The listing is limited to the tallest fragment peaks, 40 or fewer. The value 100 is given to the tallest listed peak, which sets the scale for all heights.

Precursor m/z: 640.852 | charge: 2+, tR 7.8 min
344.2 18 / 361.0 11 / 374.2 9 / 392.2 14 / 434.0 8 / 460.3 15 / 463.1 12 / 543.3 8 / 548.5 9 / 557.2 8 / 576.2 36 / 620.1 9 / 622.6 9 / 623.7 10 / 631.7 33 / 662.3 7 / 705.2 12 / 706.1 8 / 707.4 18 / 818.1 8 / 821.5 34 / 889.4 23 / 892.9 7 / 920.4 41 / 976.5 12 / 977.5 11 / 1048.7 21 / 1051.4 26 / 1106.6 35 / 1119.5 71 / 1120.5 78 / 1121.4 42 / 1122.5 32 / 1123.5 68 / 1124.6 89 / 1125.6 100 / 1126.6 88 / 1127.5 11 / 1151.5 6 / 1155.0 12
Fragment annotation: 361.0 is y3, 460.3 is y4, 705.2 is y6, 818.1 is y7, 889.4 is y8, 392.2 is b1, 463.1 is b2, 576.2 is b3, 707.4 is b4, 821.5 is b5, 920.4 is b6, 1106.6 is b8, 557.2 is y5-NH3, 344.2 is y3-NH3 or y6-H2O^2, 631.7 is prec-H2O^2
Best match: (+304.21)-SAIMNVGER [99%]
PTMs: an iTRAQ 8-plex tag on the N-terminus | Molecular formula: C46[13C]7H93N16[15N]O17S | Calculated monoisotopic mass: 1279.6861 Da | Intensity explained: 30% | Bond coverage: 7 of 8 | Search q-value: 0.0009 | Protein match: Serine hydroxymethyltransferase, mitochondrial (SHM1, P37292) | Residues: 136-144 | Neutral mass: 1279.689 Da | Residues whose order the peaks leave open: G7-E8

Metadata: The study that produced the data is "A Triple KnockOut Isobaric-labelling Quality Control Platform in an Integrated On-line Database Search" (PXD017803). The sample was prepared from Saccharomyces cerevisiae. Peptides were generated by digestion with trypsin. How were the ions fragmented? By CID. Low-resolution MS/MS; allow 0.5 m/z on fragment masses.